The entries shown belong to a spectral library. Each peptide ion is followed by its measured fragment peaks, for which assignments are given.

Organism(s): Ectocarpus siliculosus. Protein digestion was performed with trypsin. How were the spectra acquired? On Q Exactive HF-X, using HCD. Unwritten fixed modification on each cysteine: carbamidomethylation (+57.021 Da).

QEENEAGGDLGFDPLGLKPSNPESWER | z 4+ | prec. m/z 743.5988
205.10,9% (internal GF)
211.14,9% (internal PL)
214.12,13%
215.14,7%
230.08,15% (internal GGD)
244.09,8% (internal EN)
263.10,6% (internal FD)
268.17,15% (internal PLG)
299.21,10% (internal GLK)
301.11,7% (internal AGGD)
320.12,8% (internal GFD)
353.26,11%
381.25,13% (internal PLGL)
383.19,7% (internal DPLG)
402.19,11% (y6 2+)
433.21,7% (internal DLGF)
484.17,7% (b4-NH3)
496.28,6%
509.34,10% (internal PLGLK)
537.28,16% (y14 3+)
577.27,17% (y4)
612.23,14% (b5-H2O)
613.21,19% (b5-NH3)
614.20,5%
615.30,11% (y10 2+)
630.23,19% (b5)
683.26,7% (b6-H2O)
684.25,10% (b6-NH3)
686.81,6%
700.36,28% (y12 2+)
701.25,9%
706.32,6% (y5)
711.32,7%
756.89,11% (y13 2+)
768.44,9%
779.95,9%
796.91,6% (y14-NH3 2+)
803.37,22% (y6)
805.42,100% (y14 2+)
807.47,7%
826.43,25%
854.43,5% (y15-NH3 2+)
858.39,8%
862.93,27% (y15 2+)
883.45,6%
912.33,14% (b9-H2O)
917.41,5% (y7)
930.34,42% (b9)
933.40,7%
936.47,15% (y16 2+)
951.03,6%
953.00,25%
959.43,6%
964.98,53% (y17 2+)
1004.44,5% (y8)
1008.55,25%
1021.52,7% (y18 2+)
1022.01,7%
1083.45,6%
1100.46,8% (b11)
1101.49,93% (y9)
1137.56,7%
1229.59,16% (y10)
1399.71,7% (y12)
Reliability: confident, 99%

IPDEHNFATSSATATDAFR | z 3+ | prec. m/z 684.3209
145.10,5%
147.11,5%
173.09,7%
175.12,12% (y1)
183.15,6% (a2)
185.09,4%
185.16,7%
202.11,84%
211.14,4% (b2)
244.17,4%
284.19,100%
353.66,5% (b6 2+)
356.66,4%
359.03,5%
370.65,6%
382.19,4% (y7-H2O 2+)
393.22,19% (y3)
402.21,24%
406.17,6%
413.20,9%
427.20,8% (b7 2+)
429.09,4%
445.26,5%
447.69,7%
448.72,5%
456.70,4%
462.71,5% (b8 2+)
482.20,4%
485.29,70%
491.21,5%
504.23,6% (b9-H2O 2+)
508.25,11% (y4)
525.72,5%
567.37,14%
580.80,12%
582.26,8%
585.38,15%
591.27,5% (b11-H2O 2+)
593.23,5%
609.30,34% (y5)
648.38,4%
651.25,5%
662.32,5% (y6-H2O)
680.34,33% (y6)
706.32,7% (b6)
740.30,6% (internal PDEHNF)
763.38,4% (y7-H2O)
781.38,44% (y7)
810.92,9%
811.34,7%
834.41,5% (y8-H2O)
852.42,18% (y8)
853.41,11%
894.36,5%
909.51,5%
912.39,4%
921.44,5% (y9-H2O)
924.42,8% (b8)
939.45,14% (y9)
969.44,4% (y18 2+)
1008.47,7% (y10-H2O)
1026.48,14% (y10)
1093.59,6%
1127.53,7% (y11)
Reliability: confident, 99%